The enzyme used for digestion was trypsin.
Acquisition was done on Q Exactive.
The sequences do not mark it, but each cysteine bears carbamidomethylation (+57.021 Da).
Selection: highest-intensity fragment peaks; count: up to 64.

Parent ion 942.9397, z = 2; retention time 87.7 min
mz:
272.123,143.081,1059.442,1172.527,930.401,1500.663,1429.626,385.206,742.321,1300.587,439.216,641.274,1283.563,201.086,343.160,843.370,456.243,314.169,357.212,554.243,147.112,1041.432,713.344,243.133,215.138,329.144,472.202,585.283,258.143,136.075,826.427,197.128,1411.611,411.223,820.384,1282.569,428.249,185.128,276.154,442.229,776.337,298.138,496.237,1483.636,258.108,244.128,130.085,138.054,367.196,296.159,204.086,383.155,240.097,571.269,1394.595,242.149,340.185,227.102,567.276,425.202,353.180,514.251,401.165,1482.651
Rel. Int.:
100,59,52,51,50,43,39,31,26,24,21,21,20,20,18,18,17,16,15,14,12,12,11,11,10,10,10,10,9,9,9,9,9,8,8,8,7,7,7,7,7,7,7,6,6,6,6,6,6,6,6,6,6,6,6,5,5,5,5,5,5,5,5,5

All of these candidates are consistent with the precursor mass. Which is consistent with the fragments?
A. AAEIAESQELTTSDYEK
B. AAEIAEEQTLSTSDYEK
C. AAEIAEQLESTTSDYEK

(C)
Matched b and y fragment ions: 15 for A, 14 for B and 20 for C.

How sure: near certain, 99%
Matched peaks:
y1-NH3: 130.085
Imm-Y: 136.075
b2: 143.081
y1: 147.112
internal IA: 185.128
internal AE: 201.086
internal EI-CO: 215.138
internal EQ-H2O: 240.097
internal QL: 242.149
internal EI: 243.133
a3: 244.128
internal EQ: 258.108
y2-H2O: 258.143
b3: 272.123
y2: 276.154
internal AEI-H2O: 296.159
internal AEI: 314.169
internal AEQ: 329.144
a4: 357.212
b4-H2O: 367.196
b4: 385.206
a5: 428.249
y3: 439.216
internal IAEQ: 442.229
b5: 456.243
y4: 554.243
b6-H2O: 567.276
b6: 585.283
y5: 641.274
b7: 713.344
y6: 742.321
b8: 826.427
y7: 843.370
y8: 930.401
y9-H2O: 1041.432
y9: 1059.442
y10: 1172.527
y11-H2O: 1282.569
y11-NH3: 1283.563
y11: 1300.587
y12-H2O: 1411.611
y12: 1429.626
y13-H2O: 1482.651
y13-NH3: 1483.636
y13: 1500.663